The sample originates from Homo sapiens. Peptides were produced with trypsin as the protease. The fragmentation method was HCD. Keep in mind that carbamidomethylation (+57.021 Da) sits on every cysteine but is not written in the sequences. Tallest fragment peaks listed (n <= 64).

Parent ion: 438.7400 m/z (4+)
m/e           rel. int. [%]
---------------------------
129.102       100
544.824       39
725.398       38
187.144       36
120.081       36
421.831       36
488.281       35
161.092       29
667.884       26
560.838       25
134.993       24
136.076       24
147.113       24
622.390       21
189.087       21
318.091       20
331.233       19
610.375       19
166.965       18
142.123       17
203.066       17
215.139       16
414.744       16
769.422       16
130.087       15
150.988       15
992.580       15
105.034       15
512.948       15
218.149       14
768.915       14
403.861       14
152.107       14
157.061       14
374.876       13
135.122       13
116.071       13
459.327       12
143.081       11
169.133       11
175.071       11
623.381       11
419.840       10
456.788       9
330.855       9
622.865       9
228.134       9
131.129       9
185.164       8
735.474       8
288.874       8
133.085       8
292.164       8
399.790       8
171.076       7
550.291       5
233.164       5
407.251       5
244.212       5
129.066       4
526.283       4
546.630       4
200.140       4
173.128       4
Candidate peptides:
* LTSDDVKEQIYKLAK as its M+1 isotope	90%
Chemical formula: C78H131N19O26
Cleavages seen: 13 of 14
Species: Homo sapiens
Precursor neutral mass: 1750.931 Da (M+1 peak)
Stretches of unproven order: E8-Q9
Identified fragments:
m/z 129.102: y1-H2O+
m/z 725.398: y12++
m/z 187.144: a2+
m/z 488.281: y8-NH3++
m/z 667.884: y11++
m/z 560.838: y9++
m/z 136.076: Y immonium
m/z 147.113: y1+
m/z 622.390: y5+
m/z 318.091: int(SDD)
m/z 331.233: y3+
m/z 610.375: y10++
m/z 215.139: b2+
m/z 769.422: y13++ isotope
m/z 130.087: y1-NH3+
m/z 992.580: y8+
m/z 512.948: y13+++
m/z 218.149: y2+
m/z 768.915: y13++
m/z 459.327: y4+
m/z 735.474: y6+
m/z 407.251: y10+++
m/z 546.630: y14+++
m/z 200.140: y2-H2O+